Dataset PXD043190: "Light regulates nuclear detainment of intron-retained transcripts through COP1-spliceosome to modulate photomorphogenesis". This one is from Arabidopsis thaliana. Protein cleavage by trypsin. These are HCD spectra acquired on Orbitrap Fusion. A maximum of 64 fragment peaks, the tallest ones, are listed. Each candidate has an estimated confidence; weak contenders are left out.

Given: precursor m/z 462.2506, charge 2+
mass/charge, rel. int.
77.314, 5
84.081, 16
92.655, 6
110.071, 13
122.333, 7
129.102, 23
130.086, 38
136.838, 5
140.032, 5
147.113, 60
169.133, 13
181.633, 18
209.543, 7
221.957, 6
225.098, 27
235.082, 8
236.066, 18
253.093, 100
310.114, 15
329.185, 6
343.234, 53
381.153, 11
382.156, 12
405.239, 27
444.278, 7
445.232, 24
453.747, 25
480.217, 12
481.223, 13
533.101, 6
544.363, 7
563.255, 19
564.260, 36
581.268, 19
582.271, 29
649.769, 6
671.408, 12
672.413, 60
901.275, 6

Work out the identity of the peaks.
147.113  y1
343.234  y3
444.278  y4
671.408  y7
253.093  b2
310.114  b3
381.153  b4
480.217  b5
581.268  b6
129.102  y1-H2O
130.086  y1-NH3
235.082  b2-H2O
563.255  b6-H2O
225.098  a2
84.081  immonium K-NH3
110.071  immonium H

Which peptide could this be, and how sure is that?
DHGAVTPVK - 99%